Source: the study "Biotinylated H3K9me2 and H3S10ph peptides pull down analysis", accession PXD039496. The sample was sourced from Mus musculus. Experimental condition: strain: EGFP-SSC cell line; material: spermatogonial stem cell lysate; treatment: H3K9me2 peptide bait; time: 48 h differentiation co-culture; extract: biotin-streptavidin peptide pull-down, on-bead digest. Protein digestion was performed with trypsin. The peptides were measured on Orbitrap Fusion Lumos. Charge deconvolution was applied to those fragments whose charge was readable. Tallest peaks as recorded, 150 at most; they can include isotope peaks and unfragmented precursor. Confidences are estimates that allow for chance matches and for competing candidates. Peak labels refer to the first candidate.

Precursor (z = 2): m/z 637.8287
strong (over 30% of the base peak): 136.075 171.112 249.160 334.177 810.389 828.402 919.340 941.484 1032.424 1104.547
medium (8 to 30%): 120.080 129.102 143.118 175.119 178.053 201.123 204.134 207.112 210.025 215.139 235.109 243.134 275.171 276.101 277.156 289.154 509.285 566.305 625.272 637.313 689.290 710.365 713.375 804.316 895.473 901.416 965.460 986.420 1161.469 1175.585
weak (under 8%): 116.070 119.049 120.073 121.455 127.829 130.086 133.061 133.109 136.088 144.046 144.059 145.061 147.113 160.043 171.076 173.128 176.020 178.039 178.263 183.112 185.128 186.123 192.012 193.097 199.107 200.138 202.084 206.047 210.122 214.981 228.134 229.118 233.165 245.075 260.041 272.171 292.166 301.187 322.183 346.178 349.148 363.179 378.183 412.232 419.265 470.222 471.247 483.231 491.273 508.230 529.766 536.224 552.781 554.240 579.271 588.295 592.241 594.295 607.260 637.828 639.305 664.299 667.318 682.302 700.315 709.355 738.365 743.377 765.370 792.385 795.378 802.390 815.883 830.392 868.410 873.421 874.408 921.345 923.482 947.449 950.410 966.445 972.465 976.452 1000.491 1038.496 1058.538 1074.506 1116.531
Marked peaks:
y1: 147.113
y2: 204.134
y3: 275.171
y4: 412.232
y5: 509.285
y6: 566.305
y7: 713.375
y8: 828.402
y9: 941.484
y9^2: 471.247
y10: 1104.547
y10^2: 552.781
y11: 1175.585
y11^2: 588.295
b2: 171.112
b3: 334.177
b6: 709.355
b9: 1000.491
y1-H2O: 129.102
y1-NH3: 130.086
y2-H2O: 186.123
y8-H2O: 810.389
y9-H2O: 923.482
a2: 143.118
prec^2: 637.828
int. IS[Formyl]-CO: 201.123
int. AY-CO: 207.112
int. IS[Formyl]: 229.118
int. AY: 235.109
int. YI-CO: 249.160
int. YI: 277.156
int. GPHA: 363.179
F immonium: 120.080
Y immonium: 136.075
Top candidate: VAYIS[Formyl]FGPHAGK (confidence 0.90)
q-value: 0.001
Precursor neutral mass: 1273.643 Da
Order not fixed by the main ion series: none